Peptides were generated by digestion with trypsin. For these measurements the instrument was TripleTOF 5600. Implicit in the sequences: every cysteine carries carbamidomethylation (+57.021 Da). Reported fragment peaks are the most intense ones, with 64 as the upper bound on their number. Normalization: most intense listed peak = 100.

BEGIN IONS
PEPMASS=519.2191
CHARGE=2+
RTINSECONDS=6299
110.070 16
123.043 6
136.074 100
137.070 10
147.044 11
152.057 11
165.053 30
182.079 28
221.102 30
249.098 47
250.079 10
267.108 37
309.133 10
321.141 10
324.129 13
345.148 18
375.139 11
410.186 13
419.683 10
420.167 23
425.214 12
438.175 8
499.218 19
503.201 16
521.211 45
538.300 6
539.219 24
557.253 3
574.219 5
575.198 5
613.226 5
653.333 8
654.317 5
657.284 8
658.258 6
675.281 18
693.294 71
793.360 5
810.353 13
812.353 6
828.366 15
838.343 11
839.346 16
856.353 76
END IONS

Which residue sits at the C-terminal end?
Tyrosine [Y].

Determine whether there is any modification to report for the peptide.
No, none.

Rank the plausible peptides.
EHGNTPGYY, high, 99%

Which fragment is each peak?
110.070: immonium H
136.074: immonium Y
182.079: y1
249.098: b2-H2O
267.108: b2
324.129: b3
345.148: y2
419.683: b8-H2O++
420.167: b4-H2O
438.175: b4
499.218: y4
521.211: b5-H2O
539.219: b5
675.281: b7-H2O
693.294: b7
828.366: a8
838.343: b8-H2O
856.353: b8

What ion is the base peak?
m/z 136.074, ion immonium Y, the immonium ion of tyrosine.